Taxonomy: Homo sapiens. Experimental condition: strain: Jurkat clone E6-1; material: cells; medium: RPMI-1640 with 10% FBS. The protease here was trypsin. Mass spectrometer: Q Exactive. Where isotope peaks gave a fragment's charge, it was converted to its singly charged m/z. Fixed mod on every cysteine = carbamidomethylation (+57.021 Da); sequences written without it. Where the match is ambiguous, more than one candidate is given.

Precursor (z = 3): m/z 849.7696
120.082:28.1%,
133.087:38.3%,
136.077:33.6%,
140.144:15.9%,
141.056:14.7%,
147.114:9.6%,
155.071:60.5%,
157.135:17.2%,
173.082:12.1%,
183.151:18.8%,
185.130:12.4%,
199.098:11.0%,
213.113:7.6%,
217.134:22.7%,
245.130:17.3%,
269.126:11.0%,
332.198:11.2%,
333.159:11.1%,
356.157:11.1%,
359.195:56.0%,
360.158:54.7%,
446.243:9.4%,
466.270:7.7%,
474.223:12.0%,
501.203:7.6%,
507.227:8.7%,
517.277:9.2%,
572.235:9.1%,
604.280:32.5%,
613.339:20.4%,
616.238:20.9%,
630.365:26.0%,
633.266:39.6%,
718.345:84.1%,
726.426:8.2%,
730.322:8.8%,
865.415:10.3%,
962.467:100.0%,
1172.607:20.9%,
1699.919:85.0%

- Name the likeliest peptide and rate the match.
  1. AIFANLLPGNSYNPIPFPFDPDK [near certain]

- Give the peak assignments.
  962.47 = y8, 718.35 = y6, 359.20 = y3, 360.16 = internal PFD, 633.27 = internal PGNSYN, 136.08 = Imm-Y, 604.28 = internal PFPFD, 120.08 = Imm-F, 630.37 = b6, 217.13 = internal PF-CO, 1172.61 = y10, 613.34 = b6-NH3, 245.13 = internal PF, 157.14 = a2, 185.13 = b2, 474.22 = y4, 332.20 = b3, 356.16 = internal PGNS, 333.16 = internal FAN, 269.13 = internal PGN, 865.42 = y7, 147.11 = y1, 446.24 = internal IFAN, 517.28 = b5, 572.24 = internal PFDPD, 507.23 = internal FPFD, 726.43 = b7-NH3

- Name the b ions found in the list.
  b2, b3, b5 and b6.